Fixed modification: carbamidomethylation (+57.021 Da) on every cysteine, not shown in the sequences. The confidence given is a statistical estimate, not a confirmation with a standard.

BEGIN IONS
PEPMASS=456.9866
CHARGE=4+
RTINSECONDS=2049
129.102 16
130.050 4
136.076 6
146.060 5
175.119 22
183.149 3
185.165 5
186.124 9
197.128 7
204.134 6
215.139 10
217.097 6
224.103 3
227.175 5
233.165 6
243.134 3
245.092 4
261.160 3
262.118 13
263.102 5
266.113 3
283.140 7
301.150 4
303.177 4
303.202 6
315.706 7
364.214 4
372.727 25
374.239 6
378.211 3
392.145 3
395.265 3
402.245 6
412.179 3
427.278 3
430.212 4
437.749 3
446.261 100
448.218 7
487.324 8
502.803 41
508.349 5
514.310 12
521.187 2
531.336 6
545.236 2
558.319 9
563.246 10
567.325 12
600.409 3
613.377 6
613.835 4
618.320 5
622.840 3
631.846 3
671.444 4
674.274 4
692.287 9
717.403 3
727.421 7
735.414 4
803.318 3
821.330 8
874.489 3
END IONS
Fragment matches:
175.119	y1
186.124	int GK
215.139	int EI-CO
233.165	int IF-CO
243.134	int EI
261.160	int IF
262.118	int FN
263.102	int FD
283.140	b3-H2O
301.150	b3
315.706	y5 2+
364.214	y6-NH3 2+
372.727	y6 2+
392.145	int FDE
427.278	y3-NH3
430.212	b4-H2O
437.749	y7-NH3 2+
446.261	y7 2+
448.218	b4
502.803	y8 2+
514.310	y4-NH3
521.187	int FDEE
531.336	y4
545.236	b5-H2O
558.319	y9-H2O 2+
563.246	b5
567.325	y9 2+
613.377	y5-NH3
622.840	y10-H2O 2+
631.846	y10 2+
674.274	b6-H2O
692.287	b6
727.421	y6-NH3
803.318	b7-H2O
821.330	b7
874.489	y7-NH3
Putative peptide: DGKFDEEIFNVSLRR (0.99)
Mods: none; Formula: C80H125N23O26; Theoretical neutral mass: 1823.9166 Da; Mass error: +0.4 ppm; Bonds covered: 10 of 14; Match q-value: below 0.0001; Protein match: Periplasmic chaperone PpiD (VSAL_I0823, B6EHK8); Residues: 130-144; Species: Aliivibrio salmonicida

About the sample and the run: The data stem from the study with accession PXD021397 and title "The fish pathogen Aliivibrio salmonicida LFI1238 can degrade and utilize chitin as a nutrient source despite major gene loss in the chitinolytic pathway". Taxonomy: Aliivibrio salmonicida LFI1238. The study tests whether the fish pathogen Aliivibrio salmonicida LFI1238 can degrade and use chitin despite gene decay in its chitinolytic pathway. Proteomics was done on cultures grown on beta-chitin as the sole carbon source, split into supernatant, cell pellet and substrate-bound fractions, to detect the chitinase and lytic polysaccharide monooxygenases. Recorded for this sample: strain: LFI1238; medium: minimal medium with 1% beta-chitin as sole carbon source; time: mid-exponential phase. Proteolysis was carried out with trypsin. Which instrument and fragmentation? Q Exactive and HCD.